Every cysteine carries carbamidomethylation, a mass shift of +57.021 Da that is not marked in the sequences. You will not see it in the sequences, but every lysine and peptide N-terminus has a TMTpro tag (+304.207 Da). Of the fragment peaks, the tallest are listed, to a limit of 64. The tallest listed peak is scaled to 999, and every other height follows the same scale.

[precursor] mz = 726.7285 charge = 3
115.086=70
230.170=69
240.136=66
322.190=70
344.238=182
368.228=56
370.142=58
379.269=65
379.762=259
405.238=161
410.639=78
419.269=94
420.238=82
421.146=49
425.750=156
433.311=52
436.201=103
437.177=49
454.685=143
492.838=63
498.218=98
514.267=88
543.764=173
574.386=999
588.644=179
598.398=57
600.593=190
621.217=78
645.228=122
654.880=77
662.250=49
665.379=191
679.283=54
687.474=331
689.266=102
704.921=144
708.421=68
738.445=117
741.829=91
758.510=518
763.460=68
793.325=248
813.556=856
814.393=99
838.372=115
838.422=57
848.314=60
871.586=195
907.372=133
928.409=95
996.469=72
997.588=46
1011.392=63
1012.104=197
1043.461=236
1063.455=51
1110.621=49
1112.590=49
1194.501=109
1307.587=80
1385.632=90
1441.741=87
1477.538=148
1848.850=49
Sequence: GVLIALLMGVNNNETCR, 99%
Molecular formula: C86[13C]7H161N25[15N]2O28S2 | Calculated mass: 2177.1621 Da | Error: +0.7 ppm | Matched intensity: 33% | Bonds covered: 10 of 16 | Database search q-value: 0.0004 | Protein match: BAG family molecular chaperone regulator 5 (BAG5, Q9UL15) | Residues: 198-214 | Neutral mass: 2177.164 Da | Residues the ladder does not order: G1-L3, G9-V10, N13-E14, T15-R17
Fragment annotation: 433.311 = a2 | 436.201 = y3 | 574.386 = b3 | 662.250 = y5-NH3 | 679.283 = y5 | 687.474 = b4 | 758.510 = b5 | 793.325 = y6 | 871.586 = b6 | 907.372 = y7 | 1063.455 = y9 | 1194.501 = y10 | 1307.587 = y11

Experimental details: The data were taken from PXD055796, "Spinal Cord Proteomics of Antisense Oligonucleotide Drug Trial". organism=Homo sapiens. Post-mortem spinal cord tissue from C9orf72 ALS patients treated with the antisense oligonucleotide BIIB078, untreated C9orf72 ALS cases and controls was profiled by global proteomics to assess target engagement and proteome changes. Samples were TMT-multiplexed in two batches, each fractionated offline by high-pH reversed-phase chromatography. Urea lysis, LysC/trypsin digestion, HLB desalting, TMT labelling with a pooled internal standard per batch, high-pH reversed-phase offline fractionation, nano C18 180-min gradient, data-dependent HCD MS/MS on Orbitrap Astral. The sample: run type: fraction series; material: spinal cord tissue; extract: high-pH reversed-phase peptide fraction; fraction: 60. Proteins were subjected to digestion with trypsin. Instrument: Orbitrap Astral (fragmentation by HCD).